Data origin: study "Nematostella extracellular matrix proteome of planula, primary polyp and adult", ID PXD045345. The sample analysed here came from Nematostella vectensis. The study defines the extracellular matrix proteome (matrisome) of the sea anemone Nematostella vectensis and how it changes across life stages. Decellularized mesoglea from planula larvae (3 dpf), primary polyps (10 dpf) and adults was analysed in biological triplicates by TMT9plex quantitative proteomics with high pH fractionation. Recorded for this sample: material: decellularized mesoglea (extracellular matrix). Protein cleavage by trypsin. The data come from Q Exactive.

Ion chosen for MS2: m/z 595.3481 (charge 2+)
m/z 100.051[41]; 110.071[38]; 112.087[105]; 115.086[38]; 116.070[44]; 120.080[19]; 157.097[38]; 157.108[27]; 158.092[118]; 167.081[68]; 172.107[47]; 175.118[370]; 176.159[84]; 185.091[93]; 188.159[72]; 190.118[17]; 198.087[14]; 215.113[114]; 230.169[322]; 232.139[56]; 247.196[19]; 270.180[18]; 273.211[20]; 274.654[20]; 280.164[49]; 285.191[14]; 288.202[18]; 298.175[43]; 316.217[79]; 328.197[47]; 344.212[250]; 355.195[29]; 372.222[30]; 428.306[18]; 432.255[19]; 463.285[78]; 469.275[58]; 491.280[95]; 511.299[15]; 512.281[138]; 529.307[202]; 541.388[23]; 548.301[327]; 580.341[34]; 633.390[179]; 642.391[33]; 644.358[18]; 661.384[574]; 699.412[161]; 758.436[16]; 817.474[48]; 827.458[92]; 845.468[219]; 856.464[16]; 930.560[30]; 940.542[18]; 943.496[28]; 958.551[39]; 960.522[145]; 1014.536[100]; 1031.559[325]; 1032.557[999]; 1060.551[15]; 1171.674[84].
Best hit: [+229.1629]-NFGLPSIGR
Reliability: very high
Elemental formula: C51[13C]4H89N14[15N]O14
Calculated monoisotopic mass: 1188.6818 Da
Error: -0.1 ppm
Share of listed intensity explained: 63%
Bond coverage: 8 of 8
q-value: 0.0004
Protein match: Propionyl-CoA carboxylase alpha chain, mitochondrial (NEMVEDRAFT_v1g171935, A7SLP5)
Location: 383-391
Neutral mass: 1188.682 Da
Order not shown by the fragments: none
Assignments:
| m/z | ion |
|---|---|
| 112.087 | imm. R-NH3 |
| 120.080 | imm. F |
| 157.097 | int(PS-CO) |
| 157.108 | y1-H2O |
| 158.092 | y1-NH3 |
| 167.081 | int(PS-H2O) |
| 175.118 | y1 |
| 185.091 | int(PS) |
| 215.113 | y2-NH3 |
| 230.169 | cleaved tag |
| 232.139 | y2 |
| 280.164 | int(LPS-H2O) |
| 298.175 | int(LPS) |
| 316.217 | a1 |
| 328.197 | y3-NH3 |
| 344.212 | b1 |
| 355.195 | int(GLPS) |
| 432.255 | y4 |
| 463.285 | a2 |
| 491.280 | b2 |
| 511.299 | y5-H2O |
| 512.281 | y5-NH3 |
| 529.307 | y5 |
| 548.301 | b3 |
| 633.390 | a4 |
| 642.391 | y6 |
| 644.358 | b4-NH3 |
| 661.384 | b4 |
| 699.412 | y7 |
| 758.436 | b5 |
| 817.474 | a6 |
| 827.458 | b6-H2O |
| 845.468 | b6 |
| 930.560 | a7 |
| 940.542 | b7-H2O |
| 958.551 | b7 |